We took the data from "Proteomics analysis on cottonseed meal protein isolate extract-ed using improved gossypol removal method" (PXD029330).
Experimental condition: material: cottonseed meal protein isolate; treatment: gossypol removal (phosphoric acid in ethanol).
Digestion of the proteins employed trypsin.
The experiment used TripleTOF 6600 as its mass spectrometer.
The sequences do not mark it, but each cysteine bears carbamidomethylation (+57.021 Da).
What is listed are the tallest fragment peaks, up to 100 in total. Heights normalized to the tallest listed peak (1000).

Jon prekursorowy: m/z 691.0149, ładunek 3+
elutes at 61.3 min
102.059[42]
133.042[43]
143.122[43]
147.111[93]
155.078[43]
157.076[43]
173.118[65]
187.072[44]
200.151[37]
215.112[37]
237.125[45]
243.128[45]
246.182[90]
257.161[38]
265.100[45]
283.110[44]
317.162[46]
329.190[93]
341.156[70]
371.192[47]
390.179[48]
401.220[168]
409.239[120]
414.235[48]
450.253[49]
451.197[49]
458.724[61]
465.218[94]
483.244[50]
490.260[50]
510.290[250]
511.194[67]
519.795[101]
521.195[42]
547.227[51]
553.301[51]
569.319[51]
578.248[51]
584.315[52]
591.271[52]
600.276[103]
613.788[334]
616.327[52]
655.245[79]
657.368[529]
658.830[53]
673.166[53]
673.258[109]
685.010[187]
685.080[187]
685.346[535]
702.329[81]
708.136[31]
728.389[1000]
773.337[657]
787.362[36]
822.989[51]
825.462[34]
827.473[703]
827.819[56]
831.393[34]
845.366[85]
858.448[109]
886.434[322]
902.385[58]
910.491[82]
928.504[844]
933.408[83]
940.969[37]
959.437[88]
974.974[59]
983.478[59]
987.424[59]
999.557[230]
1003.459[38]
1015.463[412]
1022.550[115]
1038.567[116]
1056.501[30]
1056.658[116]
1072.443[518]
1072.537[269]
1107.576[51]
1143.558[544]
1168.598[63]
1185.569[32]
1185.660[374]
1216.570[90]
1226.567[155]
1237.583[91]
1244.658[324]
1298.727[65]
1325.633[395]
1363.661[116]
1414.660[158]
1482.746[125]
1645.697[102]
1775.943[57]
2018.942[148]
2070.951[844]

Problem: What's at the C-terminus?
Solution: The residue is lysine (K).

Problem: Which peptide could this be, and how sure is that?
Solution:
  AVCHSFALEGATVAFTYVK: very high

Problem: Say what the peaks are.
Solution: {"728.389": "y6", "928.504": "y8", "827.473": "y7", "773.337": "b7", "685.346": "precursor-NH3(3+)", "657.368": "y5", "1015.463": "b9", "1325.633": "b13-H2O", "613.788": "b12-H2O(2+)", "886.434": "b8", "510.290": "y4", "999.557": "y9", "685.010": "precursor-H2O(3+)", "1414.660": "b14", "1226.567": "b12-H2O", "409.239": "y3", "1038.567": "y10-H2O", "329.190": "y5(2+)", "147.111": "y1", "246.182": "y2", "910.491": "y8-H2O", "1168.598": "y11-NH3", "584.315": "y11-H2O(2+)", "414.235": "y7(2+)", "371.192": "internal-ALEG", "187.072": "internal-EG", "133.042": "immonium C(cam)"}

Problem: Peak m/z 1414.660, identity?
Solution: The annotation at m/z 1414.660 is b14, which stands for the first 14 residues (AVCHSFALEGATVA), charge 1+.

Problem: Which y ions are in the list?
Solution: y1, y2, y3, y4, y5, y6, y7, y8 and y9.

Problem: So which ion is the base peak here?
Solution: At m/z 728.389: y6, corresponding to the last 6 residues (AFTYVK), charge 1+.